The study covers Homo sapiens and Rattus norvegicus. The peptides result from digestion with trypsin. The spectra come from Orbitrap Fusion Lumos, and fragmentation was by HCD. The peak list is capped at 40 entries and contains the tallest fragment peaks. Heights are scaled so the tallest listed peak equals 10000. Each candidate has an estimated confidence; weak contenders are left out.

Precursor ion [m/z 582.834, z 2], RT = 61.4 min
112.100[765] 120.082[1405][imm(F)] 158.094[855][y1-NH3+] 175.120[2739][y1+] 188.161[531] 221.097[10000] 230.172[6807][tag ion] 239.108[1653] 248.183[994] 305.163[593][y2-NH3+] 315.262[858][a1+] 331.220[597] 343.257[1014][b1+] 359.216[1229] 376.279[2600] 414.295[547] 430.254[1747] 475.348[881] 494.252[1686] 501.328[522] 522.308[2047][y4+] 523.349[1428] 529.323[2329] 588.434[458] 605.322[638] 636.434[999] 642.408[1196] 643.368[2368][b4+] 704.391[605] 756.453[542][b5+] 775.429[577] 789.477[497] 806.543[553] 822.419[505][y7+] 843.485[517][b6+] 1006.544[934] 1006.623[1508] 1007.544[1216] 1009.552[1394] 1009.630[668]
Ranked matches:
- [TMT6plex]-LQGDLSFR (99%)
Mods: a TMT 6/10/11-plex tag on the N-terminus
Monoisotopic mass: 1163.6502 Da
Cleavages seen: 5 of 7
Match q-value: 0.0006
Stretches of unproven order: Q2-D4